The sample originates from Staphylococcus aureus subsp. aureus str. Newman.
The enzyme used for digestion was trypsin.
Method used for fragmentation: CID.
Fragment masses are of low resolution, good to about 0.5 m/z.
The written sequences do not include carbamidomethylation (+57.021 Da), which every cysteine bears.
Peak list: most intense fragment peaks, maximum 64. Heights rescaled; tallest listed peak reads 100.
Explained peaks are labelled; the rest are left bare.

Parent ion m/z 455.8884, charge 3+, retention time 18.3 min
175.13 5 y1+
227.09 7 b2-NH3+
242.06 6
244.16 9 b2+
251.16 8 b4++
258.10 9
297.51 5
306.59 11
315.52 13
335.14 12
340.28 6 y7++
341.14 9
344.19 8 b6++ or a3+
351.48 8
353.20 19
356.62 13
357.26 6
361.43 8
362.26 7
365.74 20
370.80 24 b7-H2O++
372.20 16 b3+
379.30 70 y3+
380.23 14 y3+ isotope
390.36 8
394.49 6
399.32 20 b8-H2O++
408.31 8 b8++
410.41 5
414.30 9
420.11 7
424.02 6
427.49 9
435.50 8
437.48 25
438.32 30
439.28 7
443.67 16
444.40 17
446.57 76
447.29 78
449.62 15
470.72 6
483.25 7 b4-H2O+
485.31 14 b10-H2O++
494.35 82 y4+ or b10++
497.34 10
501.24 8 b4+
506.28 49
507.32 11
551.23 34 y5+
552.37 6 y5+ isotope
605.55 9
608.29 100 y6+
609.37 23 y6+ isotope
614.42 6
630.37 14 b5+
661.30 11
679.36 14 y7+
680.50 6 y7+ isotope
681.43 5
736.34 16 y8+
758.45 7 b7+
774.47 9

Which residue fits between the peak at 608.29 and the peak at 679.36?
gap=71.07; residue=alanine (A); residue mass=71.04

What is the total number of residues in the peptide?
A total of 13 residues.

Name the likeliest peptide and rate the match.
SRKEEGAGGDFGR
Match probability: 0.99
Lower-ranked matches: none in contention

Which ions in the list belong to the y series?
y1, y3, y5, y6, y7 and y8.

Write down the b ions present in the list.
b2, b3, b4, b5, b7 and b8.